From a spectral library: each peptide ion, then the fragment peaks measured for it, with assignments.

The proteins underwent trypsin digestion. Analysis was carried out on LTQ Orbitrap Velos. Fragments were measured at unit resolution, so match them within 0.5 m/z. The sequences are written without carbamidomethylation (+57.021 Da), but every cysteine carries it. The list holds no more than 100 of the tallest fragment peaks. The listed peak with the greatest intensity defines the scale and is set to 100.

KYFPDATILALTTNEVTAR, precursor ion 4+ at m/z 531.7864
345.28/19
347.21/59 <y3>
348.22/13
386.56/13
395.87/24
412.35/14
428.36/13
437.45/15
438.95/14
446.32/62 <y4>
456.57/17
457.47/14
458.43/14
459.84/61
461.05/12
467.58/14
468.56/43
469.37/24
471.37/12
472.41/18
478.51/12
481.39/14
484.40/12
485.40/12
486.45/16
487.36/43
488.33/52
489.41/17
490.38/21
492.61/15
493.86/31
494.95/14
496.12/21
497.21/24
499.37/15
500.44/20
501.48/16
502.63/42 <y9²⁺>
503.41/36
504.49/19
505.49/17
506.38/15
508.20/20
509.13/20
509.97/17
510.89/21
511.94/33
513.11/56
514.24/70
515.31/46
516.27/33
517.06/27
517.87/16
518.61/46
519.55/31
520.52/33
521.57/30
522.43/60
523.36/38
554.67/14
560.89/65 <b10²⁺>
561.97/15
572.48/19
575.28/13 <y5>
585.64/19
586.43/19
587.61/23
589.45/17
593.60/20
594.94/100 <y11²⁺>
595.98/18
605.42/13
612.43/13
617.48/40 <b11²⁺>
618.52/14
622.47/19
623.45/12
637.39/15
638.39/12
646.63/16
648.56/12
651.54/24
658.58/16
666.58/12
667.97/40 <b12²⁺>
682.11/12
684.55/20
685.45/16
688.51/29
689.38/23
702.57/17
703.40/14
709.57/15
722.57/14
745.65/23
823.44/20 <b7>
830.85/14
839.74/15
840.59/15
936.44/12 <b8>
Confidence: 99%